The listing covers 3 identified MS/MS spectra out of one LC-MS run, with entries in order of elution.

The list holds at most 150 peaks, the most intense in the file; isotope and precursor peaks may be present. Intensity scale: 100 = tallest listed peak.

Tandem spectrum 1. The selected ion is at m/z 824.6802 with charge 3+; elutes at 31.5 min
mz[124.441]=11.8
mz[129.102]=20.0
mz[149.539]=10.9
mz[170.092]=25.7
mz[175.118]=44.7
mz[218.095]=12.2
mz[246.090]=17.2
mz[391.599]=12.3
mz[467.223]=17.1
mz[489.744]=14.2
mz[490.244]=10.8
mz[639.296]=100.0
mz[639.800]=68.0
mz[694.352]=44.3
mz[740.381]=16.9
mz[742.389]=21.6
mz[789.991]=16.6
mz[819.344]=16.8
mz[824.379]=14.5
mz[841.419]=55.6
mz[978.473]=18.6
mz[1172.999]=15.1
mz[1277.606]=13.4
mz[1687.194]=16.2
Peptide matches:
1. NMESNKMDEDPSDHFNIYER with an M+1 precursor, 0.90
Mods: none
Elemental formula: C102H151N29O39S2
Organism: Plasmodium falciparum
Marked peaks: y1 = 175.118; y3 = 467.223; y5 = 694.352; y6 = 841.419; y7 = 978.473; y7²⁺ = 489.744; y10 = 1277.606; y10²⁺ = 639.296; b2 = 246.090; a2 = 218.095; y7²⁺+i = 490.244; y10²⁺+i = 639.800

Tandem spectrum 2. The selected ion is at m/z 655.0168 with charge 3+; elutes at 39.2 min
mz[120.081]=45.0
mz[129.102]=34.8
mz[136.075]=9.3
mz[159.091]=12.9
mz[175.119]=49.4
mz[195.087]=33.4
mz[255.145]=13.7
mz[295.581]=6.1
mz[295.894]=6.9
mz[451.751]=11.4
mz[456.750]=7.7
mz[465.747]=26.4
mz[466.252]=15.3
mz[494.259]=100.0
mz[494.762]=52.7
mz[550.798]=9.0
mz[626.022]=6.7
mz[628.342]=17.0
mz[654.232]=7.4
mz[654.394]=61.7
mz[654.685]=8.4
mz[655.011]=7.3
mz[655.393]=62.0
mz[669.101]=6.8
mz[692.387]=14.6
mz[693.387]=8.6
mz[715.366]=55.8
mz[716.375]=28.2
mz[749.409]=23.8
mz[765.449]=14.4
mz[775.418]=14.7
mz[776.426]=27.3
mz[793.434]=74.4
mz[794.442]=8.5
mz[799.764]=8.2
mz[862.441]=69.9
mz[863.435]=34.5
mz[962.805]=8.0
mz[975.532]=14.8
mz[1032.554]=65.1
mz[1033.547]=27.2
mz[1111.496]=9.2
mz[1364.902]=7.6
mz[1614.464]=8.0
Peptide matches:
1. RVFAFATHGLFSGPAIDR with an M+1 precursor, 0.90
Mods: none
Elemental formula: C91H136N26O23
Organism: Plasmodium falciparum
Marked peaks: y1 = 175.119; y6 = 628.342; y7 = 715.366; y8 = 862.441; y9 = 975.532; y10 = 1032.554; b6 = 692.387; b7 = 793.434; b8²⁺ = 465.747; b9²⁺ = 494.259; b10²⁺ = 550.798; b2-NH3²⁺ = 120.081; b7-H2O = 775.418; b8-H2O²⁺ = 456.750; prec³⁺ = 654.685; int. HG = 195.087; b8²⁺+i = 466.252; b9²⁺+i = 494.762; b6+i = 693.387; y7+i = 716.375; b7-H2O+i = 776.426; b7+i = 794.442

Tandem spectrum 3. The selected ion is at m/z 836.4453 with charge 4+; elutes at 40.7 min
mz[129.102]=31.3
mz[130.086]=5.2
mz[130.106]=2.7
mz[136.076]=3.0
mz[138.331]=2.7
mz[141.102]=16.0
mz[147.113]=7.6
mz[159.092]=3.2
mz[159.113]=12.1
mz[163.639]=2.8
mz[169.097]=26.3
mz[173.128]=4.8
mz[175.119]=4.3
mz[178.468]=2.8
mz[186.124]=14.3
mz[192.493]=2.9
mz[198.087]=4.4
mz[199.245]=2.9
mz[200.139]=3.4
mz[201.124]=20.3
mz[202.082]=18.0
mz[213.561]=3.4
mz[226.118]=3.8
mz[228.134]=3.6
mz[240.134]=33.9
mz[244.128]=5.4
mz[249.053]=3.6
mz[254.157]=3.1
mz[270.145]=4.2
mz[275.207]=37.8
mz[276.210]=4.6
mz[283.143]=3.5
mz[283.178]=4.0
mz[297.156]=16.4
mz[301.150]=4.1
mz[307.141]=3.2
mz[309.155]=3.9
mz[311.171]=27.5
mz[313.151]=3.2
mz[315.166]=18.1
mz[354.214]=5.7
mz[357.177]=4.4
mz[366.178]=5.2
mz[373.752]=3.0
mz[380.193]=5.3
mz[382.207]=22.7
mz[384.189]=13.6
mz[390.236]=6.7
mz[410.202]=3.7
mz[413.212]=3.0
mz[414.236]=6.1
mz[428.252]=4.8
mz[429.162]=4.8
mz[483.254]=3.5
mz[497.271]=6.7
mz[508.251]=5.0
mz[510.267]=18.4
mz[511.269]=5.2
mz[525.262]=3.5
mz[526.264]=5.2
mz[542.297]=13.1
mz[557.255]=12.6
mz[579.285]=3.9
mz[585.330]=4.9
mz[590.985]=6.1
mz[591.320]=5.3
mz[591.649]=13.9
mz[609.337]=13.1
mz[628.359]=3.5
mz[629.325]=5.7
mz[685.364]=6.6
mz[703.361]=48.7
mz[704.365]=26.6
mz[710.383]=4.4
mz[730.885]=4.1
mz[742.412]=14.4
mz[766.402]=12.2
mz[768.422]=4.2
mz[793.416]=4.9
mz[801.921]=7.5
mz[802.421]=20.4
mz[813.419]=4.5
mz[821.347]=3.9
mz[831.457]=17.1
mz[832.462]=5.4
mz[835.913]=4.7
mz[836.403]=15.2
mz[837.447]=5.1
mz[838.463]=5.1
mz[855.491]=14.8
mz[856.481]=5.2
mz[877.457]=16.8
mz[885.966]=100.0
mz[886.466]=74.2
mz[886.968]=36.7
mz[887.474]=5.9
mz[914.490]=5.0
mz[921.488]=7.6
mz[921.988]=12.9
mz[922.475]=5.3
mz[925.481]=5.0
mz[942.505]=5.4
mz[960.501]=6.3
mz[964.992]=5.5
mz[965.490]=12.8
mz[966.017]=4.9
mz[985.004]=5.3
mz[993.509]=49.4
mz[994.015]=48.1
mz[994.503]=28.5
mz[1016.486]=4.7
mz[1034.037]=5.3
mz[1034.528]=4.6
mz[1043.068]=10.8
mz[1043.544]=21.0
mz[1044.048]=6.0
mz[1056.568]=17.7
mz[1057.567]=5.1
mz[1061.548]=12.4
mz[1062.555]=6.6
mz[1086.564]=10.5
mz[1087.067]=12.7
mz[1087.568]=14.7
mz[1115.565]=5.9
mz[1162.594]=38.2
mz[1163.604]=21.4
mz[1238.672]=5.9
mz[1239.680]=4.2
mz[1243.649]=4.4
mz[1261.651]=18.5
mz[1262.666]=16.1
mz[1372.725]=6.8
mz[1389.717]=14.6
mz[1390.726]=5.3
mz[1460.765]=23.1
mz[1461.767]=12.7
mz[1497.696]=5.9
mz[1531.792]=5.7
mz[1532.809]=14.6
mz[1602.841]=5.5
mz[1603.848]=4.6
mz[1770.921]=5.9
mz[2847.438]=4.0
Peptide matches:
1. GKDIQSLLSNLSVGSAPAAAAQVTTEKPSEDKK with an M+2 precursor, 0.99
Mods: none
Elemental formula: C142H242N40O52
Organism: Plasmodium falciparum
Marked peaks: y1 = 147.113; y2 = 275.207; y3 = 390.236; y6 = 703.361; y7 = 831.457; y8 = 960.501; y9 = 1061.548; y10 = 1162.594; y11 = 1261.651; y12 = 1389.717; y13 = 1460.765; y13²⁺ = 730.885; y14 = 1531.792; y14²⁺ = 766.402; y15 = 1602.841; y15²⁺ = 801.921; y17 = 1770.921; y17²⁺ = 885.966; y17³⁺ = 590.985; y18²⁺ = 921.488; y19²⁺ = 964.992; y20²⁺ = 993.509; y22²⁺ = 1086.564; y25²⁺ = 1243.649; b2 = 186.124; b3 = 301.150; b4 = 414.236; b5 = 542.297; b6 = 629.325; b6²⁺ = 315.166; b7 = 742.412; b8 = 855.491; b8²⁺ = 428.252; b10 = 1056.568; b11²⁺ = 585.330; y1-H2O = 129.102; y1-NH3 = 130.086; y6-H2O = 685.364; y8-H2O = 942.505; y9-H2O = 1043.544; y15-NH3²⁺ = 793.416; y17-NH3²⁺ = 877.457; y20-NH3²⁺ = 985.004; y21-H2O²⁺ = 1034.037; b2-NH3 = 169.097; b3-H2O = 283.143; b5-NH3 = 525.262; b8-NH3 = 838.463; b12-H2O = 1238.672; int. SL-CO = 173.128; int. NL-CO = 200.139; int. SL = 201.124; int. SN = 202.082; int. NL = 228.134; int. APA = 240.134; int. KD = 244.128; int. APAA = 311.171; int. GSAP = 313.151; int. DIQ = 357.177; int. PAAAA = 382.207; int. PSED = 429.162; int. PAAAAQ = 510.267; int. PSEDK = 557.255; y1-H2O+i = 130.106; y2+i = 276.210; int. PAAAAQ+i = 511.269; b5-NH3+i = 526.264; y17³⁺+i = 591.320; y17³⁺+2i = 591.649; y6+i = 704.365; y15²⁺+i = 802.421; y7+i = 832.462; y17²⁺+i = 886.466; y17²⁺+2i = 886.968; y17²⁺+3i = 887.474; y18²⁺+i = 921.988; y19²⁺+i = 965.490; y20²⁺+i = 994.015; b10+i = 1057.567; y9+i = 1062.555; y22²⁺+i = 1087.067; y22²⁺+2i = 1087.568; y10+i = 1163.604; b12-H2O+i = 1239.680; y11+i = 1262.666; y12+i = 1390.726; y13+i = 1461.767; y14+i = 1532.809; y15+i = 1603.848

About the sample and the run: Sampled organism(s): Plasmodium falciparum 3D7. The sample: material: infected red blood cells, mid-trophozoite stage; genotype: PTP7-GFP endogenous tag; treatment: GFP-Trap pull-down of PTP7-GFP; time: mid-trophozoite stage; medium: RPMI 1640 with human serum and AlbuMAX II, human red blood cells; extract: co-immunoprecipitation eluate (GFP-Trap). Cleaved with trypsin. The measurements were made on Q Exactive HF.